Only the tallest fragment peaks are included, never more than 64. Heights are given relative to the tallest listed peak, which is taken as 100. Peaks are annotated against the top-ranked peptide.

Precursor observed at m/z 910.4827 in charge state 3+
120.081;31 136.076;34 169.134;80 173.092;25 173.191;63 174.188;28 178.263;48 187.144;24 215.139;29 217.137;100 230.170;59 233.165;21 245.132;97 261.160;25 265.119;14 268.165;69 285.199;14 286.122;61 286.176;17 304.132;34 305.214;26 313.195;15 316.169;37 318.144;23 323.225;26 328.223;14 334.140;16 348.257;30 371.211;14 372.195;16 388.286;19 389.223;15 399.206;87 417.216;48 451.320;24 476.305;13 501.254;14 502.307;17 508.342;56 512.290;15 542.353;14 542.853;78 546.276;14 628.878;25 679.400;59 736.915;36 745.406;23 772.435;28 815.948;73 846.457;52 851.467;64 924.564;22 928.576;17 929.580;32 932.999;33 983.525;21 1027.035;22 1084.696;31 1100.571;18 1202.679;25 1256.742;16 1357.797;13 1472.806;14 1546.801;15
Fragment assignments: y1 +K[TMTpro] (451.32); y2 +G (508.34); y5 +SGK[TMTpro] (1084.70); y5²⁺ (542.85); y7 +GD (1256.74); y7²⁺ (628.88); y8 +T (1357.80); y8²⁺ (679.40); y9²⁺ +D (736.92); y10²⁺ +A (772.44); y11²⁺ +S (815.95); y12²⁺ +A (851.47); y13²⁺ +Y (933.00); y14²⁺ +T (983.53); y15²⁺ +S (1027.04); y16²⁺ +F (1100.57); b2 +LM (245.13); b3 +A (316.17); b4 +T (417.22); b4-H2O (399.21); b5-H2O (512.29); a2 (217.14); a4 (389.22); int AT (173.09); int TL-CO (187.14); int TL (215.14); int LF-CO (233.17); int LF (261.16); int TY (265.12); int ATL-H2O (268.17); int MAT-H2O (286.12); int ATL (286.18); int MAT (304.13); imm F (120.08); imm Y (136.08); cleaved tag (305.21)
Assignment: LMATLFSTYASADTGDSGK[TMTpro]GK[TMTpro]
Posterior probability: 99%
Formula: C107[13C]14H195N25[15N]4O39S | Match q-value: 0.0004 | Protein: Myosin-6 (Myh6, Q02566) | Species: Mus musculus | Stretches of unproven order: L1-M2, G15-D16, S17-K19

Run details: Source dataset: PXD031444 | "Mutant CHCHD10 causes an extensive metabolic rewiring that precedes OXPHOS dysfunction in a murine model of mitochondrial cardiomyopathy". Source organism: Mus musculus. Conditions of this sample: material: heart. Proteolytic enzyme: trypsin. Fragment spectra were generated by HCD and measured on Orbitrap Fusion Lumos.